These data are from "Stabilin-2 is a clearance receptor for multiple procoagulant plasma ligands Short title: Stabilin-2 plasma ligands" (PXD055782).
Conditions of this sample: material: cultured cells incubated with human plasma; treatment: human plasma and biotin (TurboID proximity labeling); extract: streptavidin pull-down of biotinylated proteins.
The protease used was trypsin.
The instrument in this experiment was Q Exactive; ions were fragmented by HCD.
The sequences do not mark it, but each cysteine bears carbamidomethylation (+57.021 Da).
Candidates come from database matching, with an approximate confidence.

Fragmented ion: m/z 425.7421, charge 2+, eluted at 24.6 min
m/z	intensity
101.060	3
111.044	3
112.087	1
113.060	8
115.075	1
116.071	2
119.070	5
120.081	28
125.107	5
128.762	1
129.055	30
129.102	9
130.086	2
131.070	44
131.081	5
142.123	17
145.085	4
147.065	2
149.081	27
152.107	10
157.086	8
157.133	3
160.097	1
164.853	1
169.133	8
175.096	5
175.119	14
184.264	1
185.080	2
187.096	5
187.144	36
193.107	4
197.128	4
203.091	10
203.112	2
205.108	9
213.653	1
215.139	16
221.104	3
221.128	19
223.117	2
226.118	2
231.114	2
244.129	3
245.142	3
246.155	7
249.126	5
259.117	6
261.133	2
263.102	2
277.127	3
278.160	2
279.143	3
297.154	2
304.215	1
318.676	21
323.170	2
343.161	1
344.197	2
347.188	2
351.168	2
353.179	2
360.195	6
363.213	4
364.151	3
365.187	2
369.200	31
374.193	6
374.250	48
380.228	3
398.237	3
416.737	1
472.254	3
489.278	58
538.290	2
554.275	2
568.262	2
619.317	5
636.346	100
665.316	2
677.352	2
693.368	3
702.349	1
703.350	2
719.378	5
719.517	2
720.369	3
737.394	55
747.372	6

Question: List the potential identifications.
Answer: LTFDKAR - very high

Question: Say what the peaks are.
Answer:
  175.119 y_1
  246.155 y_2
  374.250 y_3
  489.278 y_4
  245.142 y_4²⁺
  636.346 y_5
  318.676 y_5²⁺
  737.394 y_6
  369.200 y_6²⁺
  215.139 b_2
  472.254 y_4-NH3
  619.317 y_5-NH3
  719.378 y_6-H2O
  720.369 y_6-NH3
  360.195 y_6-H2O²⁺
  197.128 b_2-H2O
  344.197 b_3-H2O
  187.144 a_2
  416.737 prec-H2O²⁺
  244.129 internal DK
  263.102 internal FD
  364.151 internal TFD
  112.087 immonium R-NH3
  120.081 immonium F

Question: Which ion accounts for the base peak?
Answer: The peak at m/z 636.346 belongs to y_5, i.e. the last 5 residues (FDKAR), charge 1+.